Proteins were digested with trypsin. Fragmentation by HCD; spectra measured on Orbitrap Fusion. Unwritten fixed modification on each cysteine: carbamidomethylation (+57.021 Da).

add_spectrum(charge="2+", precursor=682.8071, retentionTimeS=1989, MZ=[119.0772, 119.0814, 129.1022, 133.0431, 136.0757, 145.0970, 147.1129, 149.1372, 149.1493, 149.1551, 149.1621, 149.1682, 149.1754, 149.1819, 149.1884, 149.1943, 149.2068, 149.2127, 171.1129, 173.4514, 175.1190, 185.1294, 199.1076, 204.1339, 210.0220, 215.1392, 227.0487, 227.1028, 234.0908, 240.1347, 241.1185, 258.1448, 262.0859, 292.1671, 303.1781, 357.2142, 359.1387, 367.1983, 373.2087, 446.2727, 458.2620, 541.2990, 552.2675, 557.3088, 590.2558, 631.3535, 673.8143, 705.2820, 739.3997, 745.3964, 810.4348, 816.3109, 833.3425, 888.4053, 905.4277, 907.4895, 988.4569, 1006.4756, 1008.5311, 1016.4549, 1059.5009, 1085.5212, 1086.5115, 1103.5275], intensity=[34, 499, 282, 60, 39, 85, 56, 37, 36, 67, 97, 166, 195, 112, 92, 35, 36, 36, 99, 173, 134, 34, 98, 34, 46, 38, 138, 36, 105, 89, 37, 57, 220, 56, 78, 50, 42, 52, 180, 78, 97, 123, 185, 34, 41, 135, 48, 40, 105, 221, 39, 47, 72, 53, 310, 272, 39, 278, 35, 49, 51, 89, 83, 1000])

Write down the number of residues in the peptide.
A total of 12 residues.

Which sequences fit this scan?
TCPTCNGQGTIR
Probability: 0.99
Close rivals: nothing close

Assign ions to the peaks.
y10 = 1103.5275, y8 = 905.4277, y9 = 1006.4756, y7 = 745.3964, b2 = 262.0859, y10^2 = 552.2675, y6 = 631.3535, y1 = 175.1190, a2 = 234.0908, PT-CO internal = 171.1129, PT internal = 199.1076, y10-H2O = 1085.5212, y4 = 446.2727, Imm-C(cam) = 133.0431, y8-NH3 = 888.4053, b3 = 359.1387, y9-H2O = 988.4569, TI internal = 215.1392, y5-NH3 = 557.3088

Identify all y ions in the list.
y1, y4, y6, y7, y8, y9 and y10.

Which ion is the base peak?
m/z: 1103.5275 | Ion: y10 | Description: the last 10 residues (PTCNGQGTIR), charge 1+

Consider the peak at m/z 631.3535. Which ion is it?
Peak at m/z 631.3535, assigned y6: the last 6 residues (GQGTIR), charge 1+.

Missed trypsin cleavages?
Count: 0.